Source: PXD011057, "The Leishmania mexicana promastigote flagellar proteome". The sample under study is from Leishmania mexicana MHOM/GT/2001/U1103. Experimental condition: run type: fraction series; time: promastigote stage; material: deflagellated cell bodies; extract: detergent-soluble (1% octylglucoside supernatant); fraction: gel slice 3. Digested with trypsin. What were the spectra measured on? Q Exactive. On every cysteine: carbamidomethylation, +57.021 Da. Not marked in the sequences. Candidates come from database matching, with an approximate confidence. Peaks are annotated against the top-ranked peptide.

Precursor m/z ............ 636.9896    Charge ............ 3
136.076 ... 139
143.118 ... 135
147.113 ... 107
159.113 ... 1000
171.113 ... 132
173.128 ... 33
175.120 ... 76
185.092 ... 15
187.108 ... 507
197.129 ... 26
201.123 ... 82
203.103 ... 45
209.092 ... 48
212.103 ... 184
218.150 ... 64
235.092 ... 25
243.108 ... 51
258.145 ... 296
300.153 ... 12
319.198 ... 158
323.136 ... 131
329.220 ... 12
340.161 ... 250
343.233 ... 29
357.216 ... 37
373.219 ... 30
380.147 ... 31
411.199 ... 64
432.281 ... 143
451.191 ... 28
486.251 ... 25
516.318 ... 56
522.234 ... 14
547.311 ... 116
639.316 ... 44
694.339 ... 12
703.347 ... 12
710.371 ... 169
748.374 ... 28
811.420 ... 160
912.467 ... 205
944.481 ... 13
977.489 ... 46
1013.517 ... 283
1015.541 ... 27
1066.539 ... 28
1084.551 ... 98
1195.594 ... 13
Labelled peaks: y1 +K 147.113, y2 +A 218.150, y3 +T 319.198, y4 +L 432.281, y5 +D 547.311, y6 +Y 710.371, y7 +T 811.420, y8 +T 912.467, y9 +T 1013.517, y10 +A 1084.551, b2 +SV 187.108, b3 +A 258.145, b4 +V 357.216, b5 +E 486.251, y2-NH3 201.123, y10-H2O 1066.539, y11-NH3 1195.594, y13-H2O(2+) 703.347, a2 159.113, a4 329.220, internal-VA-CO 143.118, internal-VA 171.113, internal-TT-H2O 185.092, internal-TT 203.103, internal-PN 212.103, internal-NQ 243.108, internal-PNQ 340.161, internal-TYD 380.147, internal-PNQA 411.199, Imm-Y 136.076
Best hit: SVAVEPNQATTTYDLTAK
Estimated probability: 99%
Mods: none
Formula: C82H133N21O31
Calculated mass: 1907.9476 Da
Error: -0.3 ppm
Backbone bonds with an ion: 14 of 17
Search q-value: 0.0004
Residues the ladder does not order: S1-V2, P6-Q8